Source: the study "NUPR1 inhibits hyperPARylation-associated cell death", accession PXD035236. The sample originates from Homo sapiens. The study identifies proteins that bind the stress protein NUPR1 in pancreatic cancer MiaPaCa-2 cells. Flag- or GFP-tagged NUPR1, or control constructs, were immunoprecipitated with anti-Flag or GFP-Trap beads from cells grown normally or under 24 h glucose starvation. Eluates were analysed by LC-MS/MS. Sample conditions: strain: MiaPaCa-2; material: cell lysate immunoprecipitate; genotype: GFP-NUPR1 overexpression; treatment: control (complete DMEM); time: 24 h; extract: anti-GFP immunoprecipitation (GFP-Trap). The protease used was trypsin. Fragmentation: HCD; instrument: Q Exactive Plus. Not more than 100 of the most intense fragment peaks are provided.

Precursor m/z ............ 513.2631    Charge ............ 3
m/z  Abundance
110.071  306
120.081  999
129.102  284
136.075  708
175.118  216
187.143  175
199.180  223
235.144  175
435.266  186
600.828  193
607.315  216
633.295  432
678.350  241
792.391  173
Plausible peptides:
1. ARFEELNAD(cam)LFR, probable
Modified residues: carbamidomethylation on D9
Formula: C68H104N20O21
Calculated monoisotopic mass: 1536.7685 Da
Precursor mass error: -0.7 ppm
Matched intensity: 54%
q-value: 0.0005
Measured neutral mass: 1536.767 Da
Peaks accounted for:
- imm F, 120.081
- b5, 633.295
- y5, 678.350
- y4, 607.315
- y1, 175.118
- y3, 435.266
- y6, 792.391